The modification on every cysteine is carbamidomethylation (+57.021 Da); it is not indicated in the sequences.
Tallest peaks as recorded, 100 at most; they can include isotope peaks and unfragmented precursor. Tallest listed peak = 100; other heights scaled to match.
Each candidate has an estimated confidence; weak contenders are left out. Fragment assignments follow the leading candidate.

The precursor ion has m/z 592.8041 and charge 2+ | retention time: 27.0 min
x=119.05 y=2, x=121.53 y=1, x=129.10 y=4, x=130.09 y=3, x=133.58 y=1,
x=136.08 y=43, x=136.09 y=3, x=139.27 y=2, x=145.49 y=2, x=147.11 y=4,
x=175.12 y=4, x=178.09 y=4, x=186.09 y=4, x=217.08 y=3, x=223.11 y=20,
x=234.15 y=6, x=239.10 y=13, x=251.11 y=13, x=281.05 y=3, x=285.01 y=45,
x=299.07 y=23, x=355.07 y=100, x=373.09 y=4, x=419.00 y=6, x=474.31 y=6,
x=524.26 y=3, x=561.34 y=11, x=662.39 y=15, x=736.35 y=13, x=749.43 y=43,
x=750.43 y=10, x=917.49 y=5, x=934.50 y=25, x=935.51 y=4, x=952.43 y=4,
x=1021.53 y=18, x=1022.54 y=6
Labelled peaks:
m/z 175.12: y1
m/z 474.31: y4
m/z 561.34: y5
m/z 662.39: y6
m/z 749.43: y7
m/z 934.50: y9
m/z 1021.53: y10
m/z 251.11: b2
m/z 917.49: y9-NH3
m/z 223.11: a2
m/z 186.09: int. GQ
m/z 136.08: imm(Y)
m/z 750.43: y7 iso1
m/z 935.51: y9 iso1
m/z 1022.54: y10 iso1
Match: YSGQSTSSVIR, 0.99
Mods: none | Molecular formula: C49H81N15O19 | Monoisotopic mass: 1183.5833 Da | Bonds covered: 7 of 10 | Organism: Homo sapiens | Precursor neutral mass: 1183.594 Da | Order not fixed by the main ion series: G3-Q4, S8-I10

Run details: Organism of origin: Homo sapiens. Ion dissociation was performed by HCD.